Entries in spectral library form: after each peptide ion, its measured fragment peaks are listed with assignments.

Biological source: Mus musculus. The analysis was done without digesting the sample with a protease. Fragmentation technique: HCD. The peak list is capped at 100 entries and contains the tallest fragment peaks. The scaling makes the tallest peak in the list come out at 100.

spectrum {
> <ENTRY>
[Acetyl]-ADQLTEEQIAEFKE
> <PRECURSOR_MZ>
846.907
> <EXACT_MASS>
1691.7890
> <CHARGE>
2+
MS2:
101.072; 15 imm. Q,
102.056; 15 imm. E,
104.053; 5,
109.065; 6,
110.072; 15,
114.055; 12 b(1)+,
120.081; 59 imm. F,
123.081; 9,
129.066; 7,
129.103; 100,
130.050; 5 y(1)-H2O+,
132.102; 10,
133.061; 19,
136.062; 6,
136.076; 52,
141.102; 5,
155.082; 6,
159.092; 9,
166.087; 10,
169.086; 6,
169.097; 4,
169.134; 8,
173.129; 5,
179.049; 6,
183.150; 5,
184.074; 9,
185.092; 5,
187.144; 6,
197.129; 12,
198.088; 6,
199.108; 5,
200.140; 6,
201.087; 5 a(2)+,
201.124; 13,
213.087; 7,
215.139; 9,
216.098; 15,
217.082; 7,
225.098; 5,
226.083; 9,
226.119; 10,
227.103; 9,
228.135; 5,
228.171; 6,
229.082; 32 b(2)+,
229.118; 8,
230.114; 5,
231.098; 5,
233.133; 12,
237.124; 6,
240.134; 5,
241.082; 5,
242.150; 19,
243.109; 11,
243.134; 20,
244.093; 65,
245.077; 5,
246.109; 27,
258.109; 5,
260.161; 11,
261.128; 15,
276.156; 41 y(2)+,
276.171; 20,
308.091; 13,
312.156; 6,
329.150; 5,
339.131; 4 b(3)-H2O+,
339.167; 7,
357.141; 59 b(3)+,
357.177; 8 int. DQL,
360.195; 22,
374.204; 5,
423.224; 26 y(3)+,
442.230; 6 a(4)+,
458.225; 5 int. DQLT,
470.225; 33 b(4)+,
534.257; 9 y(4)-H2O+,
552.267; 13 y(4)+,
553.261; 16 b(5)-H2O+,
571.272; 18 b(5)+,
601.284; 4,
623.304; 24 y(5)+,
651.354; 13,
682.305; 15 b(6)-H2O+,
736.388; 9 y(6)+,
739.414; 8,
744.429; 5,
780.910; 5,
814.436; 5,
829.355; 7 b(7)+,
863.472; 5,
864.443; 5 y(7)+,
983.921; 5,
990.534; 7,
993.488; 11 y(8)+,
1070.501; 6 b(9)+,
1103.619; 8,
1122.533; 12 y(9)+,
1223.581; 32 y(10)+,
1336.666; 9 y(11)+
}
Probability correct: 99%

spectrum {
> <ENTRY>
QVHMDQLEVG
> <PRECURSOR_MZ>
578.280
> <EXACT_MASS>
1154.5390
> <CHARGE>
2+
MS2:
101.060; 13,
101.071; 15 a(1)+,
102.055; 65 imm. E,
109.065; 16,
110.072; 29 imm. H,
111.044; 13,
113.060; 23,
115.076; 13,
116.071; 10,
118.087; 11,
120.081; 68,
123.081; 29,
129.102; 45,
130.050; 16,
131.070; 12,
132.102; 16,
136.076; 45,
139.076; 11,
141.091; 13,
142.027; 9,
145.061; 11,
147.077; 11,
149.096; 18,
151.112; 12,
167.107; 22,
169.086; 39,
169.122; 10,
173.129; 13,
175.108; 100 y(2)+,
175.112; 14,
179.049; 31,
183.102; 11,
183.113; 24,
183.149; 12,
184.073; 18,
185.092; 13,
185.165; 9,
187.097; 9,
193.122; 48,
197.129; 13,
198.113; 28,
201.123; 28,
209.117; 10,
211.108; 20 b(2)-NH3+,
211.133; 9,
211.144; 9,
213.112; 20,
219.134; 16,
225.112; 11,
227.128; 10,
229.119; 11,
229.155; 21,
233.059; 11,
235.133; 9,
237.123; 14,
239.096; 11,
243.134; 24,
253.144; 11,
255.123; 18,
269.139; 12,
271.154; 13,
271.165; 10,
284.161; 21,
295.118; 12,
297.134; 9,
299.062; 10,
299.149; 13,
308.091; 45,
355.070; 30,
360.175; 9,
365.194; 17 b(3)+,
370.163; 21 b(6)++,
404.194; 9,
412.708; 23,
426.705; 11 b(7)++,
437.181; 19,
447.225; 9,
482.221; 12 b(8)-H2O++,
491.227; 11 b(8)++,
496.234; 9 b(4)+,
522.225; 9,
569.279; 16,
584.341; 15,
593.250; 10 b(5)-H2O+,
611.261; 17 b(5)+,
706.409; 15,
720.407; 19,
721.308; 13 b(6)-H2O+,
722.292; 26 b(6)-NH3+,
739.319; 69 b(6)+,
741.927; 18,
754.319; 13,
755.925; 28,
821.460; 9,
835.373; 16 b(7)-NH3+,
852.404; 60 b(7)+,
946.388; 9,
963.434; 18 b(8)-H2O+,
964.418; 26 b(8)-NH3+,
981.446; 76 b(8)+
}
Probability correct: 99%

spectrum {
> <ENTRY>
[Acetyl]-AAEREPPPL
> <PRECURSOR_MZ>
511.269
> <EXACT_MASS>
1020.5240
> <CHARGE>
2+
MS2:
110.072; 4,
114.056; 10 b(1)+,
116.071; 8,
120.081; 12,
122.028; 6,
123.117; 5,
124.076; 4,
126.055; 4,
129.103; 10,
130.050; 32,
136.062; 3,
136.076; 11,
139.112; 5,
145.061; 21,
147.077; 5,
152.071; 9,
155.082; 6,
156.077; 4,
159.077; 10,
162.022; 25,
165.055; 3,
165.128; 4,
166.054; 13,
167.143; 5,
168.049; 3,
177.033; 16,
179.049; 52,
181.045; 5,
182.082; 7,
184.074; 28,
184.170; 26,
185.093; 11 b(2)+,
187.072; 5,
187.108; 4,
189.033; 4,
195.113; 5,
197.129; 6,
199.072; 4,
199.116; 16,
201.087; 4,
205.123; 4,
211.145; 4 y(2)-H2O+,
213.087; 4,
213.124; 18,
217.126; 4,
223.075; 15,
225.071; 4,
226.119; 6,
229.082; 6,
229.155; 29 y(2)+,
231.044; 6,
233.060; 15,
234.178; 7,
237.095; 4,
241.155; 4,
243.620; 3,
251.070; 4,
258.109; 3,
274.104; 3,
292.146; 11,
300.143; 13 b(5)++,
300.156; 4,
308.092; 29,
312.156; 5,
312.181; 6,
317.103; 5,
326.208; 32 y(3)+,
327.138; 5,
328.150; 7,
328.224; 6,
336.159; 4,
340.672; 7,
341.146; 4,
345.149; 8,
348.670; 10 b(6)++,
355.074; 5,
367.198; 11,
370.186; 5,
372.202; 4,
393.250; 4,
410.182; 3,
410.218; 21 y(7)-H2O++,
412.198; 10,
412.234; 20,
423.261; 12 y(4)+,
435.217; 5,
468.254; 4,
470.237; 12 b(4)+,
486.232; 8 int. AERE,
492.261; 5,
492.297; 4,
492.319; 5,
494.277; 4,
494.312; 4,
571.285; 13 a(5)+,
583.285; 5,
599.280; 100 b(5)+,
696.333; 70 b(6)+,
708.405; 4 y(6)+,
793.385; 4 b(7)+
}
Probability correct: 99%

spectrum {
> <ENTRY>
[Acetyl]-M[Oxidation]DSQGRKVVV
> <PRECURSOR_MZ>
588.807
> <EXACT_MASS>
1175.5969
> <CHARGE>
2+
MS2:
101.060; 2,
101.072; 4 imm. Q,
102.056; 5,
109.065; 3,
110.072; 6,
111.045; 3,
111.081; 2,
113.060; 3,
115.076; 8,
116.071; 7,
120.081; 5,
123.081; 7,
125.060; 2,
126.055; 2,
129.066; 3,
129.103; 17,
130.050; 3,
132.102; 6,
133.061; 3,
136.076; 5,
137.096; 2,
138.128; 4,
139.076; 2,
139.112; 6,
142.027; 2,
145.061; 3,
147.077; 3,
151.076; 2,
153.091; 2,
155.107; 2,
156.077; 2,
156.139; 23,
159.065; 2,
165.091; 3,
167.070; 3,
169.086; 6,
171.113; 2,
173.129; 6,
183.102; 10,
185.081; 4,
185.092; 3,
187.108; 5,
190.053; 19 b(1)+,
195.138; 3,
197.129; 5,
199.097; 2,
199.144; 4 y(2)-H2O+,
201.124; 6,
209.118; 2,
211.097; 3,
213.087; 3,
213.124; 11,
215.103; 2,
215.139; 2,
217.082; 4,
217.155; 100 y(2)+,
223.133; 2,
225.112; 6,
228.135; 3,
229.118; 2,
231.098; 10,
239.128; 2,
241.082; 3 b(2)-CH4SO+,
243.134; 8,
245.077; 3,
250.014; 2,
257.102; 2,
271.165; 2,
287.043; 3,
287.160; 3,
299.147; 3,
300.066; 5,
305.081; 4 b(2)+,
357.064; 2,
374.066; 6,
434.736; 2,
436.770; 5 y(8)++,
439.728; 2,
448.733; 5,
465.762; 2,
466.735; 5,
471.727; 3 b(8)-H2O++,
480.733; 10 b(8)++,
484.270; 3,
494.283; 2 y(9)++,
498.268; 4,
516.270; 5,
530.267; 7 b(9)++,
539.272; 3,
540.362; 2,
543.314; 3,
556.807; 25 parent-CH4SO++,
579.801; 2 parent-H2O++,
657.441; 3 y(6)+,
687.839; 2,
785.500; 2 y(7)+,
861.389; 3 b(7)+,
870.481; 3,
872.531; 3 y(8)+,
987.559; 6 y(9)+
}
Probability correct: 99%

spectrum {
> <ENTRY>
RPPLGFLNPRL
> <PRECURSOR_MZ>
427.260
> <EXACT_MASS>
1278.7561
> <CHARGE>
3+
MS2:
101.060; 8,
103.055; 3,
107.086; 4,
109.065; 4,
109.102; 6,
111.081; 3,
112.087; 3 imm. R-NH3,
113.060; 4,
113.587; 3,
115.076; 3,
119.086; 3,
120.081; 100 imm. F,
121.102; 5,
123.081; 9,
123.117; 5,
125.096; 4,
133.101; 3,
135.117; 3,
137.096; 5,
139.075; 4,
139.112; 3,
141.091; 3,
147.117; 3,
149.096; 3,
149.133; 3,
151.112; 3,
153.091; 3,
155.107; 3,
157.109; 3,
159.117; 3,
161.133; 3,
162.113; 20,
163.112; 3,
165.091; 3,
165.128; 3,
167.107; 3 b(3)-H2O++,
169.086; 4,
175.119; 3,
176.111; 8 b(3)++,
177.102; 10 int. GF-CO,
177.128; 3,
179.107; 5,
181.122; 5,
183.113; 4,
183.149; 3,
184.074; 11,
187.148; 3,
193.123; 4,
193.132; 8 y(3)++,
195.102; 3,
195.113; 5 int. PP,
195.138; 4,
197.117; 3,
205.097; 4 int. GF,
207.138; 3,
209.117; 3,
211.108; 3,
211.133; 3,
228.134; 9 int. LN,
233.127; 15,
233.165; 11,
237.135; 8 b(2)-NH3+,
237.149; 3,
254.161; 45 b(2)+,
271.176; 5 y(2)-NH3+,
272.172; 19,
288.203; 5 y(2)+,
320.700; 9,
334.698; 10 b(6)++,
351.214; 3 b(3)+,
368.204; 3 int. NPR,
368.229; 14 y(3)-NH3+,
373.201; 4,
373.238; 5,
375.217; 4,
385.256; 91 y(3)+,
386.215; 12,
391.212; 6,
391.240; 6 b(7)++,
391.249; 4,
393.227; 4,
409.222; 3,
410.291; 4,
436.303; 10 a(4)+,
464.298; 10 b(4)+,
481.289; 3 y(4)-H2O+,
482.273; 11 y(4)-NH3+,
493.325; 7 a(5)+,
499.299; 89 y(4)+,
510.268; 12,
521.320; 68 b(5)+,
566.345; 4,
589.382; 3,
612.383; 41 y(5)+,
640.393; 38 a(6)+,
668.388; 68 b(6)+,
753.477; 8 a(7)+,
759.452; 5 y(6)+,
781.472; 9 b(7)+,
816.473; 14 y(7)+
}
Probability correct: 99%

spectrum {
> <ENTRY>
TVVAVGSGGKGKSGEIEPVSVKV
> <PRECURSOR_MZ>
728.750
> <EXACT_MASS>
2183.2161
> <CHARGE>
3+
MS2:
101.071; 6,
102.056; 6 imm. E,
106.050; 4,
110.072; 4,
113.060; 3,
116.071; 6,
120.081; 39,
123.081; 4,
128.107; 3,
129.103; 81,
130.050; 3,
132.102; 3,
136.062; 4,
136.076; 9,
143.118; 8 int. VA-CO,
147.077; 3,
166.086; 5,
169.086; 5,
169.134; 5 int. PV-CO,
171.113; 14 int. VA,
173.129; 100 y(3)++,
183.149; 3,
184.074; 4,
186.124; 3 int. GK,
187.144; 3,
197.129; 6 int. PV,
201.087; 3,
201.124; 100 b(2)+,
203.066; 5,
213.124; 3,
215.139; 8 int. EI-CO,
226.119; 4 int. VGS-H2O,
226.155; 3,
227.103; 3 int. EP,
228.134; 3 int. AVG,
228.171; 5 y(2)-H2O+,
229.118; 3,
229.155; 5 y(2)-NH3+,
240.134; 3,
243.134; 7 int. EI,
244.130; 3 int. VGS,
246.181; 26 y(2)+,
254.150; 4,
255.170; 5,
266.150; 4 int. PVS-H2O,
270.181; 5 int. VVA,
272.161; 4,
279.171; 28,
284.124; 4,
284.161; 3 int. PVS,
300.192; 41 b(3)+,
303.138; 17,
318.130; 3,
327.203; 3 int. VAVG,
331.162; 4,
343.234; 4 a(4)+,
345.250; 3 y(3)+,
348.071; 6,
350.135; 20,
353.219; 11 b(4)-H2O+,
365.219; 3,
371.229; 39 b(4)+,
383.229; 3 int. PVSV,
397.209; 3,
432.282; 7 y(4)+,
442.303; 3 a(5)+,
452.287; 6 b(5)-H2O+,
463.219; 4,
470.298; 6 b(5)+,
481.230; 7,
506.225; 9,
528.304; 4,
572.316; 3 y(11)++,
598.309; 12,
605.339; 5,
628.403; 14 y(6)+,
629.018; 7 y(20)+++,
644.351; 8,
662.041; 17 y(21)+++,
723.077; 3 parent-NH3+++,
735.384; 3,
756.836; 4,
757.446; 4 y(7)+,
785.944; 6 y(16)++,
820.457; 3 y(17)-H2O++,
829.461; 7 y(17)++,
848.965; 4 y(18)-H2O++,
857.971; 43 y(18)++,
869.971; 3,
907.505; 23 y(19)++,
911.489; 3 b(20)-H2O++,
934.019; 4 y(20)-H2O++,
943.023; 31 y(20)++,
970.029; 3 b(21)++,
992.558; 33 y(21)++,
1087.539; 4,
1143.627; 4 y(11)+,
1328.744; 3 y(13)+,
1356.714; 3,
1469.763; 3
}
Probability correct: 99%